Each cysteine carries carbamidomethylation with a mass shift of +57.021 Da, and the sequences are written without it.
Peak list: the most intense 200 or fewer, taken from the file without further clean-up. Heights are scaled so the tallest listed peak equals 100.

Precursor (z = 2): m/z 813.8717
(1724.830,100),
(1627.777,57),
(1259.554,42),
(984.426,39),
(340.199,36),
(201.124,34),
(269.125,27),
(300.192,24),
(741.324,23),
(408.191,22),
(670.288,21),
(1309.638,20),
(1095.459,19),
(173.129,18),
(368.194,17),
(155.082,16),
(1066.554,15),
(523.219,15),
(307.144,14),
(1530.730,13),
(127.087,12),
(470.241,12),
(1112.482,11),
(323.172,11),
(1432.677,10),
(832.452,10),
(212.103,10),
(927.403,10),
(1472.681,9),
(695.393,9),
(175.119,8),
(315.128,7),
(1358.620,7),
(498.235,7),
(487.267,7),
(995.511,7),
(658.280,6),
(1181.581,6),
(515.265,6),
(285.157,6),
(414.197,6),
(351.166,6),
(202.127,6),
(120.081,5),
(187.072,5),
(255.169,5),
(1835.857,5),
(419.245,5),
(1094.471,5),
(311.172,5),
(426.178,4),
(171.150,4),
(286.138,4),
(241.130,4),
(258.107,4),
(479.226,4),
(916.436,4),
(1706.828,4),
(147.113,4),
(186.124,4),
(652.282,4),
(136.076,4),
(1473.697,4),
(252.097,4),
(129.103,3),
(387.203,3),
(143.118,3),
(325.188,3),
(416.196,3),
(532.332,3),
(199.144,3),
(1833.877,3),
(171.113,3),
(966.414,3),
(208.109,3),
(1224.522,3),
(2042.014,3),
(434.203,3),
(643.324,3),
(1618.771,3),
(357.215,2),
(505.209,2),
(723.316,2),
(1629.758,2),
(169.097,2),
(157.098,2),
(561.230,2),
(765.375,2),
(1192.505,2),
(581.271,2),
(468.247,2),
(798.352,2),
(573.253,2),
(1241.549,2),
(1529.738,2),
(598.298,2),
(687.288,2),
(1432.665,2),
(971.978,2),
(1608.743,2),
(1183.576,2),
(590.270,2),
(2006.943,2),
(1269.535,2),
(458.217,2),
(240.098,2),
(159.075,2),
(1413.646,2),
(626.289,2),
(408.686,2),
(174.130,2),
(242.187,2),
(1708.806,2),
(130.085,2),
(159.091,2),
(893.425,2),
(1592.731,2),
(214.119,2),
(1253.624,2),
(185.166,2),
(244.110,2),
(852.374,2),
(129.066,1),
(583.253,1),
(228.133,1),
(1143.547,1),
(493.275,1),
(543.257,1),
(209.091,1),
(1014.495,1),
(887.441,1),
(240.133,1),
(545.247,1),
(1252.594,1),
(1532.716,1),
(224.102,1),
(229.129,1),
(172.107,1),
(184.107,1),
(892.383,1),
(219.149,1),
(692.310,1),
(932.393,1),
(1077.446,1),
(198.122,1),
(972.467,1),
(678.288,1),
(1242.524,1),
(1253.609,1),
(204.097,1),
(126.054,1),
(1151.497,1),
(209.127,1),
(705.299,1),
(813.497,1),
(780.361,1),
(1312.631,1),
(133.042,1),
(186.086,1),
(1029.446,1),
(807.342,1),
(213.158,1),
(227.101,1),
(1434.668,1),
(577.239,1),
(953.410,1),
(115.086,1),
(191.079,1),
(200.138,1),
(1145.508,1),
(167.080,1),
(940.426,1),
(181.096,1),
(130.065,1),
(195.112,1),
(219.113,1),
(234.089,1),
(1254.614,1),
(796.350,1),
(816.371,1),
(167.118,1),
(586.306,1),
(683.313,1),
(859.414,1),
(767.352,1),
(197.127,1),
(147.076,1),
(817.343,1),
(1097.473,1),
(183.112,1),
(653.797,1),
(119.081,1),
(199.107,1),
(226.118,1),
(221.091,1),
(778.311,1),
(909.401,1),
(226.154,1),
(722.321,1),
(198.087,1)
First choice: GPNVFQGWAFDTCK 0.99
Mods: only the fixed ones
Monoisotopic mass: 1625.7297 Da
Error: -0.5 ppm
Matched intensity: 39%
Backbone bonds with an ion: 12 of 13
Order not fixed by the main ion series: G1-P2
Fragment ions:
immonium F	120.081
a2	127.087
y1-18	129.103
y1-17	130.085
immonium C(cam)	133.042
y1	147.113
b2	155.082
immonium W	159.091
a3	241.130
b3-17	252.097
b3	269.125
y2	307.144
internal PNV	311.172
a4	340.199
b4-17	351.166
b4	368.194
y3	408.191
a5	487.267
b5-17	498.235
y4-18	505.209
b5	515.265
y4	523.219
b6-17	626.289
b6	643.324
y5-18	652.282
y5	670.288
b7-17	683.313
y6-18	723.316
y6	741.324
y7-18	909.401
y7	927.403
b9-17	940.426
y8-18	966.414
y8	984.426
y9-18	1094.471
y9-17	1095.459
y9	1112.482
y10-18	1241.549
y10-17	1242.524
y10	1259.554
y11	1358.620

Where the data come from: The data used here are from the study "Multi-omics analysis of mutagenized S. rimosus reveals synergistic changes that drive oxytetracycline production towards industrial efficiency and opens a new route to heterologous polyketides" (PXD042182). Taxonomy: Streptomyces rimosus subsp. rimosus. The sample: material: cells. Peptides were generated by digestion with trypsin. The peptides were measured on Q Exactive HF. Peaks come from MaxQuant's processed lists, in which most multiply charged fragments are given as 1+.